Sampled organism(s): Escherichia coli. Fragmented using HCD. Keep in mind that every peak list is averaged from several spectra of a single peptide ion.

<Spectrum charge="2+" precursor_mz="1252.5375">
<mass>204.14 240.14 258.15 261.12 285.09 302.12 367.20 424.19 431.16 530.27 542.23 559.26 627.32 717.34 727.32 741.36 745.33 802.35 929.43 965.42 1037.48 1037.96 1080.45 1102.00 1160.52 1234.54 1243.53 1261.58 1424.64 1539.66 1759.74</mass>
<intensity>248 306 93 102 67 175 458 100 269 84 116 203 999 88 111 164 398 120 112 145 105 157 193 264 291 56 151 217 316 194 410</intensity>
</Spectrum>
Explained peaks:
| m/z | ion |
|---|---|
| 204.14 | y2 |
| 240.14 | internal EK-H2O |
| 258.15 | internal EK |
| 261.12 | internal PY |
| 302.12 | b2 |
| 367.20 | y3 |
| 424.19 | internal PYY |
| 431.16 | b3 |
| 530.27 | y4 |
| 542.23 | b4-NH3 |
| 559.26 | b4 |
| 627.32 | y5 |
| 717.34 | a5 |
| 727.32 | b5-H2O |
| 741.36 | y6 |
| 745.33 | b5 |
| 802.35 | b6 |
| 929.43 | y8 |
| 965.42 | b7 |
| 1037.48 | y18 2+ |
| 1037.96 | y18 2+ iso1 |
| 1080.45 | b8 |
| 1102.00 | y19 2+ |
| 1160.52 | y11 |
| 1243.53 | b9 |
| 1261.58 | y12 |
| 1424.64 | y13 |
| 1539.66 | y14 |
| 1759.74 | y16 |
Potential peptides: {"WDEKWGYDYTGSSSTNPYYGK": "99%"}
Mods: none
Calculated monoisotopic mass: 2503.0604 Da
Bonds covered: 15 of 20
Order not shown by the fragments: W1-D2, G11-S13, S14-T15, G20-K21